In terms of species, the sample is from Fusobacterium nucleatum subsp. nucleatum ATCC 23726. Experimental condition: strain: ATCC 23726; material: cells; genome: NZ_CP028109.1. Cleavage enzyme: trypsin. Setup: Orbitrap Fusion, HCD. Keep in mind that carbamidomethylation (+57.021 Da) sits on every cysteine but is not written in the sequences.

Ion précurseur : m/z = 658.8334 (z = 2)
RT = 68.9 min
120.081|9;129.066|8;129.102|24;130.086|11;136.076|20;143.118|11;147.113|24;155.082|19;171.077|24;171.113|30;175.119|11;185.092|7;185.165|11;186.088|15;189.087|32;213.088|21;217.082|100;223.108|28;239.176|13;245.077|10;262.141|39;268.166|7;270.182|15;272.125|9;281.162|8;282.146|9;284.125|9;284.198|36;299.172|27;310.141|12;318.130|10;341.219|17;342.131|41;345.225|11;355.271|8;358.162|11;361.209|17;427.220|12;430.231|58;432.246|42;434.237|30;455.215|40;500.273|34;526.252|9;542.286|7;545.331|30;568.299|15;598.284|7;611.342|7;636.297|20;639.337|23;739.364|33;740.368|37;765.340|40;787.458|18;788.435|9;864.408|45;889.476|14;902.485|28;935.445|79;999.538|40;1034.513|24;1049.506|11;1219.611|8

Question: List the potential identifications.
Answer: TDTPDEIIAVDK
Reliability: secure

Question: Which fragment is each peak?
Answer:
217.082  b2
432.246  y4
342.131  int PDE
999.538  y9
455.215  int PDEI
262.141  y2
284.198  int IAV
500.273  y9(2+)
189.087  a2
545.331  y5
902.485  y8
129.102  y1-H2O
147.113  y1
639.337  int PDEIIA
787.458  y7
361.209  y3
568.299  int PDEII
130.086  y1-NH3
358.162  int DEI
318.130  b3
542.286  y10-NH3(2+)

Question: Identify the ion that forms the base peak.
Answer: The peak at m/z 217.082 comes from b2, that is, the first 2 residues (TD), charge 1+.

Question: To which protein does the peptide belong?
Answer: Citrate lyase subunit beta (citE, D5RB16), residues 99 to 110.

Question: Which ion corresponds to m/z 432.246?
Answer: mz=432.246; ion=y4; description=the last 4 residues (AVDK), charge 1+

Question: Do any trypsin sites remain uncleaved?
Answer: No missed cleavages.